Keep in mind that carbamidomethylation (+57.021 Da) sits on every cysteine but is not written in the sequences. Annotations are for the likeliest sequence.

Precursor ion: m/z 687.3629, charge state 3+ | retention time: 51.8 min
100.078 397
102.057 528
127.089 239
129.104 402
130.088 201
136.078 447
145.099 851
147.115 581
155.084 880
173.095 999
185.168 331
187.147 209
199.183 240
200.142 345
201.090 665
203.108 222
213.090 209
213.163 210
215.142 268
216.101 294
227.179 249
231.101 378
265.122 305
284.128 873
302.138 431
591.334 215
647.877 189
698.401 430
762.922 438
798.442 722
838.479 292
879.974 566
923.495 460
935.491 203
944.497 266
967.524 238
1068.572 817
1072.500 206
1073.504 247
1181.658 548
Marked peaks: immonium E at 102.06, y1-H2O at 129.10, y1-NH3 at 130.09, immonium Y at 136.08, a2 at 145.10, y1 at 147.12, b2-H2O at 155.08, b2 at 173.10, int(TL-CO) at 187.15, int(LL-CO) at 199.18, int(AE) at 201.09, int(TE-CO) at 203.11, int(TE-H2O) at 213.09, int(TL) at 215.14, int(LL) at 227.18, int(TE) at 231.10, b3-H2O at 284.13, b3 at 302.14, y10++ at 591.33, y11++ at 647.88, y12++ at 698.40, y13++ at 762.92, y14++ at 798.44, y7 at 838.48, y15++ at 879.97, y16-H2O++ at 935.49, y16++ at 944.50, y8 at 967.52, y9 at 1068.57, y10 at 1181.66
Candidate: ATEYAETLLTEYKESAIK
Match probability: 99%
PTMs: none
Chemical formula: C92H146N20O33
Monoisotopic mass: 2059.0361 Da
Precursor mass error: +14.9 ppm
Share of listed intensity explained: 82%

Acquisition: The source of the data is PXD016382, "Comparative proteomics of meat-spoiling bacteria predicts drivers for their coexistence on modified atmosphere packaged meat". Experimental condition: material: bacterial cells; medium: meat simulation medium; time: exponential growth phase. Digestion enzyme: trypsin. Spectra from Q Exactive HF-X, fragmentation method HCD.